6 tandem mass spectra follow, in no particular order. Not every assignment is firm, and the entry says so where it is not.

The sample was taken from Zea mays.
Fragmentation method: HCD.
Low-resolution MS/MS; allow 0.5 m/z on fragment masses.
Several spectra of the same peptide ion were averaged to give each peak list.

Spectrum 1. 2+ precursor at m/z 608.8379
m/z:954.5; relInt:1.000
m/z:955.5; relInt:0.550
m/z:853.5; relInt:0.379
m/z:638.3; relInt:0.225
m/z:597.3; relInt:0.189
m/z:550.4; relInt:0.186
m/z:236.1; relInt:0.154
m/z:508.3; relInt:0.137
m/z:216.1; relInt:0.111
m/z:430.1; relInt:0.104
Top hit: VYTSQLQHLK
Confidence in the match: good
Close rivals: none found
Monoisotopic mass: 1215.6612 Da
Interpreted peaks:
- y5, 638.3
- y7, 853.5
- y8, 954.5
- y4-NH3, 508.3
- y9-H2O++, 550.4
- y8 M+1, 955.5

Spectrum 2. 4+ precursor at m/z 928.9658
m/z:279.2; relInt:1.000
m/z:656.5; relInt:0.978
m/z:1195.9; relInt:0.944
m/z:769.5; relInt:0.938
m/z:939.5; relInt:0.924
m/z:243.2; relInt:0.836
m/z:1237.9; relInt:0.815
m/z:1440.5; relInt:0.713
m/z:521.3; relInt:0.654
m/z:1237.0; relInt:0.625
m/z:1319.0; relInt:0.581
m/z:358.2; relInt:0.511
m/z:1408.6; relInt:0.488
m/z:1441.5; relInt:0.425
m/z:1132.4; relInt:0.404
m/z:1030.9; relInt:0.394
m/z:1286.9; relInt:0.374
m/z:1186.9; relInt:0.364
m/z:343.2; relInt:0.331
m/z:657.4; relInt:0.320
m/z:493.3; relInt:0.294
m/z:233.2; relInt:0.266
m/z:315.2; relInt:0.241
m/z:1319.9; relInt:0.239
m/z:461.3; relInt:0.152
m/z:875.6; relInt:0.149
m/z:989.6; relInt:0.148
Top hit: YDLELTVGDAVM(+15.99)ENSFLRPLGHLELDLPDAPEK
Confidence in the match: good
Close rivals: none found
Monoisotopic mass: 3711.8342 Da
Interpreted peaks:
- y6, 656.5
- y7, 769.5
- y18++, 1030.9
- y21++, 1195.9
- y23++, 1319.0
- y26++, 1440.5
- b2, 279.2
- b4, 521.3
- b22++, 1237.9
- b9-NH3, 989.6
- a4, 493.3
- y6 M+1, 657.4

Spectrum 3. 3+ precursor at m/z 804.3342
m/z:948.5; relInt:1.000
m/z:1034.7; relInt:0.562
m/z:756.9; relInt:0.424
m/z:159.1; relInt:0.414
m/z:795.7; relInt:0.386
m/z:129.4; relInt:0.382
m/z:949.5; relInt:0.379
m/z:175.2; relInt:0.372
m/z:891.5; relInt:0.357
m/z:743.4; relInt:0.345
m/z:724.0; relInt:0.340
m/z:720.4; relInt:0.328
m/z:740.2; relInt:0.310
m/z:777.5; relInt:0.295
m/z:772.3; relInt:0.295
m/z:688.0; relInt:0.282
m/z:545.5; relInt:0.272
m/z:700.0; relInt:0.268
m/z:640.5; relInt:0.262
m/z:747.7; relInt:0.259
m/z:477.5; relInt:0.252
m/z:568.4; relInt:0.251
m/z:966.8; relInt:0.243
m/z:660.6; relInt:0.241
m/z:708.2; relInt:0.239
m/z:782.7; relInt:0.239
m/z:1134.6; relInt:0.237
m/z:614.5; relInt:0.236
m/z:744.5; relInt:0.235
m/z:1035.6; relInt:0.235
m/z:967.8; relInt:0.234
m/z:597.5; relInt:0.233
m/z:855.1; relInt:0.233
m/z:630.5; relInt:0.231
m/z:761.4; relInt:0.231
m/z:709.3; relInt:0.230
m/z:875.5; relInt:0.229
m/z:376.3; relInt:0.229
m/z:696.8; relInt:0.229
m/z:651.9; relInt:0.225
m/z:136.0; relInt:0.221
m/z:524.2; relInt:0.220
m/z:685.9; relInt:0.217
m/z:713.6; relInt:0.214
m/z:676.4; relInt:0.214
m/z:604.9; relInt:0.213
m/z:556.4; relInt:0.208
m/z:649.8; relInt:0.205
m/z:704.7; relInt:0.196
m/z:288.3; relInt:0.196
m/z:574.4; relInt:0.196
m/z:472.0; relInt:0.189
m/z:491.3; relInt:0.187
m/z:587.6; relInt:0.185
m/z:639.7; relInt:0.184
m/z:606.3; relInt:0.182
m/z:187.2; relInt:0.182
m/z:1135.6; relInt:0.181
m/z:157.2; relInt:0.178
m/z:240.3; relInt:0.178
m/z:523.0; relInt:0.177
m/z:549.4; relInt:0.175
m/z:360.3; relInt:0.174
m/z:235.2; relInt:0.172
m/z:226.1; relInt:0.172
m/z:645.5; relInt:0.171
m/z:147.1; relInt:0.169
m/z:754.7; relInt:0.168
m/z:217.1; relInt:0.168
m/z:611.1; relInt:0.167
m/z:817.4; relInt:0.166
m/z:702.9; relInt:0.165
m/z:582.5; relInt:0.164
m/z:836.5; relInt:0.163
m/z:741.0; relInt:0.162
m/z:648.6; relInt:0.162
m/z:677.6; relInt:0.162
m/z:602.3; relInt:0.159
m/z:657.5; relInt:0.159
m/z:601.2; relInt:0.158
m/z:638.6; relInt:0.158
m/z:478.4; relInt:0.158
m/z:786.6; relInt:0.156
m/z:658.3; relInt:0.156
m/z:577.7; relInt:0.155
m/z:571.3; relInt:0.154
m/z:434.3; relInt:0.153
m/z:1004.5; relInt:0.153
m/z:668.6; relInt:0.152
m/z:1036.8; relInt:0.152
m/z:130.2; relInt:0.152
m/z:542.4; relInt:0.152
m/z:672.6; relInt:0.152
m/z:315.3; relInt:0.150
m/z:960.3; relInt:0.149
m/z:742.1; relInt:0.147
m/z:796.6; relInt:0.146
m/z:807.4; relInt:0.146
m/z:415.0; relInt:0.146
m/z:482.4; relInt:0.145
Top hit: WTDNIGTGGSGGSSWGGGGGGDDSNR
Confidence in the match: firm
Close rivals: none found
Monoisotopic mass: 2409.9806 Da
Interpreted peaks:
- y1, 175.2
- y3, 376.3
- y4, 491.3
- y5, 606.3
- y7, 720.4
- y8, 777.5
- y10, 891.5
- y11, 948.5
- y12, 1134.6
- b2, 288.3
- y1-H2O, 157.2
- b5 or b14-H2O++, 630.5
- y9-NH3 or a8, 817.4
- Imm-W, 159.1
- y11 M+1, 949.5
- y12 M+1, 1135.6

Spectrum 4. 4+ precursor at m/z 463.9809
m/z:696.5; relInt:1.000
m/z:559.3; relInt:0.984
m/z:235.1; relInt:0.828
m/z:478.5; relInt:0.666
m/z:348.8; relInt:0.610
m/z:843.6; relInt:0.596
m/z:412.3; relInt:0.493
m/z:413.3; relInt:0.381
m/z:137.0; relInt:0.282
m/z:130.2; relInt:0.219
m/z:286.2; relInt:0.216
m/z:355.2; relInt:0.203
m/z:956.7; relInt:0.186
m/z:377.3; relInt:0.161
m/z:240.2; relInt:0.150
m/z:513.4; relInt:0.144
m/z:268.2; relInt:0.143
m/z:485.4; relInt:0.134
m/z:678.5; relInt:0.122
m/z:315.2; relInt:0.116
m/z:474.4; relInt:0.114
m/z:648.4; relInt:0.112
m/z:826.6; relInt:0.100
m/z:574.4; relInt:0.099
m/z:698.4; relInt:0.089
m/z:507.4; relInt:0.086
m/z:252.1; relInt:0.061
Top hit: VYADGIYDLFHFGHAK
Confidence in the match: good
Close rivals: none found
Monoisotopic mass: 1851.8944 Da
Interpreted peaks:
- y3, 355.2
- y4, 412.3
- y5, 559.3
- y6, 696.5
- y6++, 348.8
- y7, 843.6
- y8, 956.7
- y8++, 478.5
- y13+++, 507.4
- y1-NH3, 130.2
- y6-H2O, 678.5
- y7-NH3, 826.6
- a2, 235.1

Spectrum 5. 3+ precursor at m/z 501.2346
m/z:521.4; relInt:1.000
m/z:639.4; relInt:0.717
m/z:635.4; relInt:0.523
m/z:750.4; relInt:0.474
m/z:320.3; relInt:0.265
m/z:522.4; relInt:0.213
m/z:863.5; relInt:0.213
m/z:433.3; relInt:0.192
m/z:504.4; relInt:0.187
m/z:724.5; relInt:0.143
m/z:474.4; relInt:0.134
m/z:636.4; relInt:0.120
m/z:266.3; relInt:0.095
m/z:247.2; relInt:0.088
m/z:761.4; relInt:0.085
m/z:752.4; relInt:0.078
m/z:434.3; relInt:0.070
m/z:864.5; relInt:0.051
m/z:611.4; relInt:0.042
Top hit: WHAPM(+15.99)IDNPNYK
Confidence in the match: tentative
Close rivals: W(+15.99)HAPMIDNPNYK - speculative
The site of the modification is ambiguous.
Interpreted peaks under the best match:
- y4, 521.4
- y5, 635.4
- y6, 750.4
- y7, 863.5
- b5, 639.4
- b5++, 320.3
- b6, 752.4
- y4-NH3, 504.4
- b4-H2O, 474.4
- a5, 611.4
- a6, 724.5
- y4 M+1, 522.4
- y5 M+1, 636.4
- y7 M+1, 864.5

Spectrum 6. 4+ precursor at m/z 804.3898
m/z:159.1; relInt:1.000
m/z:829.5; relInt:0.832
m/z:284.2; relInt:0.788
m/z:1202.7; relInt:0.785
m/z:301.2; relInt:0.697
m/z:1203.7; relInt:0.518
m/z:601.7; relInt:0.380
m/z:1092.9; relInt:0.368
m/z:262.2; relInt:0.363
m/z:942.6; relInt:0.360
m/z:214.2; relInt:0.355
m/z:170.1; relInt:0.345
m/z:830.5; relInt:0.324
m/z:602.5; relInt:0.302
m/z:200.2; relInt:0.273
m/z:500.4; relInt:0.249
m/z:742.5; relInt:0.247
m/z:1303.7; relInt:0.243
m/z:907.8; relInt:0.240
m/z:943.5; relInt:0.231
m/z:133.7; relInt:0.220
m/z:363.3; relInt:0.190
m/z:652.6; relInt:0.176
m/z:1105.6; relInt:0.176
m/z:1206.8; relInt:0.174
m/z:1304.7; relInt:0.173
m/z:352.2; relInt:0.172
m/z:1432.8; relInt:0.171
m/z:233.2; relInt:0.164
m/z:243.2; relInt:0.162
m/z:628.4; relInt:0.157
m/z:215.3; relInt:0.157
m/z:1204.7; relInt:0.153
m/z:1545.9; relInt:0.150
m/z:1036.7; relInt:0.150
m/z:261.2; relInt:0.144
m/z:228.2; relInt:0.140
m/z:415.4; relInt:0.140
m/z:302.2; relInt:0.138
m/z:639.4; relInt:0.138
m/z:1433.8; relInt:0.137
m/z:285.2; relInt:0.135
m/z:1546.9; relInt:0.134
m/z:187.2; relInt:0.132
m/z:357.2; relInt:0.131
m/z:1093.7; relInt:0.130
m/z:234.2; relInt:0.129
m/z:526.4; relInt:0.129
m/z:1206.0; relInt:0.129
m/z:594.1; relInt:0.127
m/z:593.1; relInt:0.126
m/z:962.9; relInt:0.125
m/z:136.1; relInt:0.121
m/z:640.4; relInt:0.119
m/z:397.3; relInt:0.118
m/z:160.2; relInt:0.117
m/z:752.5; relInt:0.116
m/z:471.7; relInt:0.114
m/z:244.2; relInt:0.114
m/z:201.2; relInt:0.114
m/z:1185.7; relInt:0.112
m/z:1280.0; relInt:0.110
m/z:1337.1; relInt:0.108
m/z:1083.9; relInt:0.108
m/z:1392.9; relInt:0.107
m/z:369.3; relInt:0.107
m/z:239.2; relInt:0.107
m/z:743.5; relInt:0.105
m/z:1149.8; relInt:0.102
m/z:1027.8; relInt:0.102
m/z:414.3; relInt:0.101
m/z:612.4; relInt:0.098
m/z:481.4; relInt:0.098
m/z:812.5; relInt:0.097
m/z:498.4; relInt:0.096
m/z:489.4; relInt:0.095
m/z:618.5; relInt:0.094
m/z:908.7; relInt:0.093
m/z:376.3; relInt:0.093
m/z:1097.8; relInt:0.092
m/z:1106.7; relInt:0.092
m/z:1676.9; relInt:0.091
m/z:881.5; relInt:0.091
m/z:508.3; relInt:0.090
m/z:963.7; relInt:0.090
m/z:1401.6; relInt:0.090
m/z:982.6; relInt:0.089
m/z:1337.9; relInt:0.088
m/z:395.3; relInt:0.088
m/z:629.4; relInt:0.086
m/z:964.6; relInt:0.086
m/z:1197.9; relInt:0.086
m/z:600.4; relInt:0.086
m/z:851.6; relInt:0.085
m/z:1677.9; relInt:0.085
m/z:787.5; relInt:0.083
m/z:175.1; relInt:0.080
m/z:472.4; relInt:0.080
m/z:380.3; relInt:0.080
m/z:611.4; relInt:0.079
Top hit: WNIENFNIIEQHMLETPYLSNQHTSR
Confidence in the match: firm
Close rivals: none found
Monoisotopic mass: 3213.5302 Da
Interpreted peaks:
- y1, 175.1
- y2, 262.2
- y3, 363.3
- y4, 500.4
- y5, 628.4
- y6, 742.5
- y7, 829.5
- y7++, 415.4
- y8, 942.6
- y9, 1105.6
- y10, 1202.7
- y10++, 601.7
- y11, 1303.7
- y11++, 652.6
- y12, 1432.8
- y13, 1545.9
- y14, 1676.9
- y15++, 907.8
- y18++, 1092.9
- y21++, 1280.0
- y22++, 1337.1
- b2, 301.2
- b3, 414.3
- y5-NH3, 611.4
- y10-NH3, 1185.7
- b2-NH3, 284.2
- b3-NH3, 397.3
- b5-H2O, 639.4
- Imm-Y, 136.1
- Imm-W, 159.1
- y6 M+1, 743.5
- y7 M+1, 830.5
- y8 M+1, 943.5
- y9 M+1, 1106.7
- y10 M+1, 1203.7
- y11 M+1, 1304.7
- y12 M+1, 1433.8
- y13 M+1, 1546.9
- y14 M+1, 1677.9